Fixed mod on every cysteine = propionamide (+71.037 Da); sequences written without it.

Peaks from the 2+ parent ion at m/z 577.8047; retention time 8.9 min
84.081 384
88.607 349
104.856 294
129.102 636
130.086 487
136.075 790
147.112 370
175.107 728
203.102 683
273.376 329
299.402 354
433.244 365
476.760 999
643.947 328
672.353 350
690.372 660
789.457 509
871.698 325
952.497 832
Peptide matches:
1. TTYVEKGQTK | firm
Modifications: none
Theoretical neutral mass: 1153.5979 Da
Explained intensity: 76%
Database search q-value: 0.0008
Source protein: Glutamyl aminopeptidase (ENPEP, Q32LQ0)
Residues: 208-217
Peak identities:
| m/z | ion |
|---|---|
| 84.081 | immonium K-NH3 |
| 129.102 | y1-H2O |
| 130.086 | y1-NH3 |
| 136.075 | immonium Y |
| 147.112 | y1 |
| 175.107 | a2 |
| 203.102 | b2 |
| 433.244 | y4 |
| 476.760 | y8(2+) |
| 690.372 | y6 |
| 789.457 | y7 |
| 952.497 | y8 |

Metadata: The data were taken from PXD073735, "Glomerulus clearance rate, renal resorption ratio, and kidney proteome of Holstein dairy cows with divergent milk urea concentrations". The sample was prepared from Bos taurus. The sample: strain: German Holstein; material: kidney cortex and medulla; medium: total mixed ration, 15% crude protein. The digesting enzyme was trypsin. The data come from Q Exactive HF.